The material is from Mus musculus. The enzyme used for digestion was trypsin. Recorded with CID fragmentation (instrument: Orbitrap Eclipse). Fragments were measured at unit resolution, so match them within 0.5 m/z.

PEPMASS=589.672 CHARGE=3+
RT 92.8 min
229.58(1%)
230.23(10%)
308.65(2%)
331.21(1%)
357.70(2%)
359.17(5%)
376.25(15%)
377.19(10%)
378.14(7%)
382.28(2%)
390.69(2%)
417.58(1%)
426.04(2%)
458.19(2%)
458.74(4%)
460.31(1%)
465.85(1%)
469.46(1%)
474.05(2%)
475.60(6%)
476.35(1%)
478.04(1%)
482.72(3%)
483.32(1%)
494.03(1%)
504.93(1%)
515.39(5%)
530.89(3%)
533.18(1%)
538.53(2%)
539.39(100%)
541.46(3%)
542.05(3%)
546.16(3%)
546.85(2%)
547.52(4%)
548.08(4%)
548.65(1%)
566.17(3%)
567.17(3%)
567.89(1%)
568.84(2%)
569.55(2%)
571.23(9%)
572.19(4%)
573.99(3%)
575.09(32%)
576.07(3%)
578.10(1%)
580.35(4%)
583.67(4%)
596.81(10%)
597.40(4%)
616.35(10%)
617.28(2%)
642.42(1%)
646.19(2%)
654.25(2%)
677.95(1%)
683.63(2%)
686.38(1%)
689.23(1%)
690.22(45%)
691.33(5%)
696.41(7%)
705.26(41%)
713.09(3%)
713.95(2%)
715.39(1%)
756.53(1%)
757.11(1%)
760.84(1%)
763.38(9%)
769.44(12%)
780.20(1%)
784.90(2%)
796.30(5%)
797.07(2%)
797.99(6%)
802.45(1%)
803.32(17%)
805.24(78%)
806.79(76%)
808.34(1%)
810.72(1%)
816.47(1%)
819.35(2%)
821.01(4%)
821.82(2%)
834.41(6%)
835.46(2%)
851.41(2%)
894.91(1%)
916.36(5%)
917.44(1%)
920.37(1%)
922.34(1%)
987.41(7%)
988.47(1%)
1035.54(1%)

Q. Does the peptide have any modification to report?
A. Yes: a TMT 6/10/11-plex tag on the N-terminus and a TMT 6/10/11-plex tag on K11.

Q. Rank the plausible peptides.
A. (tmt)-ETDDILAFTRK(tmt), 99%

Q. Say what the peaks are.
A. 376.25: y1, 390.69: y4++, 458.74: b6++, 482.72: y6++, 539.39: y7++, 575.09: b3, 576.07: b3 M+1, 596.81: y8++, 616.35: y3-NH3, 617.28: y3-NH3 M+1, 690.22: b4, 691.33: b4 M+1, 705.26: y10++, 763.38: y4-NH3, 803.32: b5, 834.41: y5-NH3, 835.46: y5-NH3 M+1, 851.41: y5, 916.36: b6, 917.44: b6 M+1, 987.41: b7, 988.47: b7 M+1